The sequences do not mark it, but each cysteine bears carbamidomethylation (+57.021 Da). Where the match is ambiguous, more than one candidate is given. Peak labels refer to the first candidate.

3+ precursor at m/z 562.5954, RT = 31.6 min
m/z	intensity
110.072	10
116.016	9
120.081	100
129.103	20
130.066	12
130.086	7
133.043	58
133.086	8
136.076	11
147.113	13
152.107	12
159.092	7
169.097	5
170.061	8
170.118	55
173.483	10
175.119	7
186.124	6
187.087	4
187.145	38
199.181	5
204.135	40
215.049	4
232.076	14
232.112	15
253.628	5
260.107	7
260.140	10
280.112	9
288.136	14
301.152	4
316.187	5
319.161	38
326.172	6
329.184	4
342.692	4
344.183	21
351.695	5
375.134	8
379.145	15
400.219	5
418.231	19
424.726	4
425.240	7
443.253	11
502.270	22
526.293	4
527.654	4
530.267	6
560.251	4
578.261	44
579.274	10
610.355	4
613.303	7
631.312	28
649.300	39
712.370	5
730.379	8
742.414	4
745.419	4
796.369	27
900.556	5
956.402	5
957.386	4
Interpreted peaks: 120.081: imm(F); 129.103: y1-H2O; 130.086: y1-NH3; 133.043: imm(C(cam)); 147.113: y1; 159.092: imm(W); 186.124: y2-H2O; 204.135: y2; 232.076: internal-AC; 232.112: internal-VC-CO; 260.107: internal-VC; 260.140: a2; 288.136: b2; 301.152: y3-H2O; 316.187: internal-K(+86.04)E-CO; 319.161: y3; 326.172: internal-K(+86.04)E-H2O; 344.183: internal-K(+86.04)E; 375.134: internal-CVD; 379.145: internal-CFA; 400.219: y4-H2O; 418.231: y4; 425.240: internal-K(+86.04)EV-H2O; 443.253: internal-K(+86.04)EV; 502.270: b3; 560.251: y5-H2O; 578.261: y5; 613.303: b4-H2O; 631.312: b4; 649.300: y6; 712.370: b5-H2O; 730.379: b5; 796.369: y7; 956.402: y8
Putative IDs:
1. TWK(+86.04)EVCFACVDGK [90%]
Modified residues: hydroxyisobutyrylation on K3
Theoretical neutral mass: 1684.7589 Da
Precursor error: +3.2 ppm
Intensity explained: 70%
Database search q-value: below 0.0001
Residues whose order the peaks leave open: T1-W2

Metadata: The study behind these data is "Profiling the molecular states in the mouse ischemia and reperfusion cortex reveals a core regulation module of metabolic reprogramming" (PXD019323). Taxonomy: Mus musculus. The proteins underwent trypsin digestion. How were the spectra acquired? On Q Exactive Plus, using HCD.